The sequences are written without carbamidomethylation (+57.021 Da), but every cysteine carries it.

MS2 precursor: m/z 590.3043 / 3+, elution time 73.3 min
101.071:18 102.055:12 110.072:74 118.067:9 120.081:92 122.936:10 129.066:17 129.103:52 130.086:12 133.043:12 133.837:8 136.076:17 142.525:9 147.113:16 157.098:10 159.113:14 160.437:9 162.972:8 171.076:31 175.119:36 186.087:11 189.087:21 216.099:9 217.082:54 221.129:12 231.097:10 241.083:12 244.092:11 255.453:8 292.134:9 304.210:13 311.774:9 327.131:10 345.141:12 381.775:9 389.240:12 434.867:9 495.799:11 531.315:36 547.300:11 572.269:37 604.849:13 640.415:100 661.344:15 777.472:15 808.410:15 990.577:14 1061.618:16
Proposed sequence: TDNETFAGGVHPAIALR
Match confidence: 0.90
PTMs: none
Molecular formula: C77H121N23O25
Theoretical neutral mass: 1767.8904 Da
Error: +0.4 ppm
Intensity explained: 68%
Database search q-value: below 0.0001
Source protein: RNA-binding protein RO60 (RO60, P10155)
Measured neutral mass: 1767.891 Da
Residues the ladder does not order: T1-D2, N3-T5, G8-V10, P12-L16
Annotated peaks:
| m/z | ion |
|---|---|
| 101.071 | int AG-28 |
| 102.055 | immonium E |
| 110.072 | immonium H |
| 120.081 | immonium F |
| 129.066 | int AG |
| 129.103 | int GV-28 |
| 157.098 | int GV |
| 175.119 | y_1 |
| 186.087 | int AGG |
| 189.087 | a_2 |
| 216.099 | int NE-28 |
| 217.082 | b_2 |
| 231.097 | int ET |
| 244.092 | int NE |
| 327.131 | int NET-18 |
| 345.141 | int NET |
| 389.240 | y_7^2 |
| 495.799 | y_10^2 |
| 531.315 | y_11^2 |
| 604.849 | y_12^2 |
| 640.415 | y_6 |
| 777.472 | y_7 |
| 990.577 | y_10 |
| 1061.618 | y_11 |

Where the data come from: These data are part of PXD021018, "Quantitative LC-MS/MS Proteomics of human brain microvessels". Derived from Homo sapiens. Sample conditions: material: brain microvessels; extract: tryptic peptides (FASP). The enzyme used for digestion was trypsin. Acquired on Q Exactive HF with HCD.